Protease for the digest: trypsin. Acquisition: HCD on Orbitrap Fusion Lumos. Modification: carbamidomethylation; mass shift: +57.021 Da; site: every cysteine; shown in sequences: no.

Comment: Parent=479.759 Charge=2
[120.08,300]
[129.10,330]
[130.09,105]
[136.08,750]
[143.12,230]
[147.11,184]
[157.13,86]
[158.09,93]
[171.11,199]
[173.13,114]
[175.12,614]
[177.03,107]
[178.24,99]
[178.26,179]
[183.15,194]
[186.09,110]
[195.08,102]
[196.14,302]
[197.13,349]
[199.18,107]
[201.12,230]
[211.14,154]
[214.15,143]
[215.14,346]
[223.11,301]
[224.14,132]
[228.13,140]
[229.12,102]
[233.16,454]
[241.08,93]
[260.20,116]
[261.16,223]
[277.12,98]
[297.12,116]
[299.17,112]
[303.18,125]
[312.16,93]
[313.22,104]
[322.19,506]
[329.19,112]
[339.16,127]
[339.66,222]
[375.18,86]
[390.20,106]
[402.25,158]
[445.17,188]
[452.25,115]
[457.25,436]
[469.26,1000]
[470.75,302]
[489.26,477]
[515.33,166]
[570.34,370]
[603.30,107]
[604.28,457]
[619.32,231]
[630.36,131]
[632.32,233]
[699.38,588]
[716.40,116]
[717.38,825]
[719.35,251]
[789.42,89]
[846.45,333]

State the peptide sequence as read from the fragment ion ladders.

Precursor record: m/z 479.759 | charge 2+ | neutral mass 957.503 Da.

The y ladder begins at 19.018 (water plus a proton) and is read from the C-terminus:
y1 175.12: +156.10 = R
y2 303.18: +128.06 = Q
y3 489.26: +186.08 = W
y4 604.28: +115.02 = D
y5 717.38: +113.10 = L/I
The last y ion falls 241.13 short of MH+, which corresponds to perhaps L/I + Q (order unknown)

The steps fix [241.13]LDWQR, where a mass stands for residues that they leave open. L is written for L/I.

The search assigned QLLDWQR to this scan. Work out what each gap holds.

- QL: calculated 241.143, observed 241.13
Peptide mass: 957.503 Da (calculated).

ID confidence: almost certain
Assigned peaks: y1-NH3 158.09, y1 175.12, a2 214.15, b2-H2O 224.14, y2 303.18, b4-H2O 452.25, parent-H2O++ 470.75, y3 489.26, y4 604.28, y5 717.38